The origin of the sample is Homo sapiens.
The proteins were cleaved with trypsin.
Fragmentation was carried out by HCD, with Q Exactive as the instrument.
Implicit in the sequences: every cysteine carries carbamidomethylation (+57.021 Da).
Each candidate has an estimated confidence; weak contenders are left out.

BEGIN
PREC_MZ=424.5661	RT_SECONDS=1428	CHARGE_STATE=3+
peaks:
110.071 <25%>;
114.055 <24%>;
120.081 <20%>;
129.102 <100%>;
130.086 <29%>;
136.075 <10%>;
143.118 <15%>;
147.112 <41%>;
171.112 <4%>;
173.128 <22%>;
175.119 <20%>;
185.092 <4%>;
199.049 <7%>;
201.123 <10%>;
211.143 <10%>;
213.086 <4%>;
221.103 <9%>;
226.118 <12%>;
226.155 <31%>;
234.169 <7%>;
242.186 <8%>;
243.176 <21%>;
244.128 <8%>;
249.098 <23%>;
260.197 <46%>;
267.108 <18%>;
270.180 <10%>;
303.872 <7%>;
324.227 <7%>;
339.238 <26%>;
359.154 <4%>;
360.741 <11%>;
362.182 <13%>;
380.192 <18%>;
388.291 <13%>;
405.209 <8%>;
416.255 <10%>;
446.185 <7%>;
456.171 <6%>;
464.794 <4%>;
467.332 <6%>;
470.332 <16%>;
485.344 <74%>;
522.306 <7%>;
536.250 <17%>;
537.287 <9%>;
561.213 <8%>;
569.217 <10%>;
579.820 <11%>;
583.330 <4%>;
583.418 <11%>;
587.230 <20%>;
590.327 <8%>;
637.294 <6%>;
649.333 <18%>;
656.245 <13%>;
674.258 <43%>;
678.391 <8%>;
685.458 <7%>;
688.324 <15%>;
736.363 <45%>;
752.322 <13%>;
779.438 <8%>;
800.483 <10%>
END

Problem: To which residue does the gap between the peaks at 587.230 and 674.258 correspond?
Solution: The distance between the peaks is 87.028, which fits the residue mass of serine (S), 87.032.

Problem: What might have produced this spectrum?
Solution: (ac)-ADDKDSLPKLK
Estimated confidence: 99%

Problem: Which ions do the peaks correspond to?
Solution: 129.102 = y1-H2O | 485.344 = y4 | 260.197 = y2 | 674.258 = b6 | 147.112 = y1 | 130.086 = y1-NH3 | 339.238 = int(LPK) | 114.055 = b1 | 243.176 = y4++ | 587.230 = b5 | 656.245 = b6-H2O | 388.291 = y3 | 579.820 = y10++ | 569.217 = b5-H2O | 800.483 = y7 | 242.186 = y2-H2O | 522.306 = y9++ | 446.185 = int(DKDS) | 685.458 = y6 | 467.332 = y4-H2O | 359.154 = int(DDK) | 464.794 = y8++

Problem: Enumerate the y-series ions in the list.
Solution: y1, y2, y3, y4, y6, y7, y8, y9 and y10.